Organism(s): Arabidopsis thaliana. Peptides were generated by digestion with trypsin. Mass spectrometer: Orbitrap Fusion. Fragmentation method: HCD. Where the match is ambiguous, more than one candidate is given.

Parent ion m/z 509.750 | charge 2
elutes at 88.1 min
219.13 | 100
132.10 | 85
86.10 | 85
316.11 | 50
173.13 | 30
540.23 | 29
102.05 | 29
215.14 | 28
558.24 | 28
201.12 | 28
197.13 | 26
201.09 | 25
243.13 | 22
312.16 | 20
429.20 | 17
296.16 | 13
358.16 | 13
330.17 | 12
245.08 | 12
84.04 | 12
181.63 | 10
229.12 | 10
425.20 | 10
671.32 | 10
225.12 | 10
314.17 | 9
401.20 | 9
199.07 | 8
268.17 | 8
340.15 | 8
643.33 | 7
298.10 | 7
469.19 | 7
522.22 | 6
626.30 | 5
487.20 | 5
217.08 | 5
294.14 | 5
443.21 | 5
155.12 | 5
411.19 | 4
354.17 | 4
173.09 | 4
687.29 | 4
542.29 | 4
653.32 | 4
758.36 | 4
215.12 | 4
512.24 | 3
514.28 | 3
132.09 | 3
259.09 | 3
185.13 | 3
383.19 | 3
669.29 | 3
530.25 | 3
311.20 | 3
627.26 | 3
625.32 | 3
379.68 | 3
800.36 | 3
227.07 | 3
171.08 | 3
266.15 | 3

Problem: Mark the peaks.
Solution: 132.10 is y1 +L, 219.13 is y2 +S, 243.13 is b2 +EL, 314.17 is b3 +A, 443.21 is b4 +E, 558.24 is b5 +D, 671.32 is b6 +I, 800.36 is b7 +E, 201.12 is y2-H2O, 330.17 is y3-H2O, 758.36 is y7-H2O, 225.12 is b2-H2O, 296.16 is b3-H2O, 425.20 is b4-H2O, 540.23 is b5-H2O, 653.32 is b6-H2O, 102.05 is a1, 215.14 is a2, 530.25 is a5, 643.33 is a6, 173.09 is int AE-CO, 185.13 is int LA, 199.07 is int ES-H2O, 201.09 is int AE, 217.08 is int ES, 227.07 is int ED-H2O, 229.12 is int DI, 245.08 is int ED, 298.10 is int AED-H2O, 316.11 is int AED, 340.15 is int EDI-H2O, 358.16 is int EDI, 429.20 is int LAED, 487.20 is int EDIE, 84.04 is imm. E-H2O, 86.10 is imm. L/I

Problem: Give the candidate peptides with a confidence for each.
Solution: ELAEDIESL
Confidence: firm, 99%

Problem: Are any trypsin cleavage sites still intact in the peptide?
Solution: None were missed.

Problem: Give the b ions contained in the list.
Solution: b2, b3, b4, b5, b6 and b7.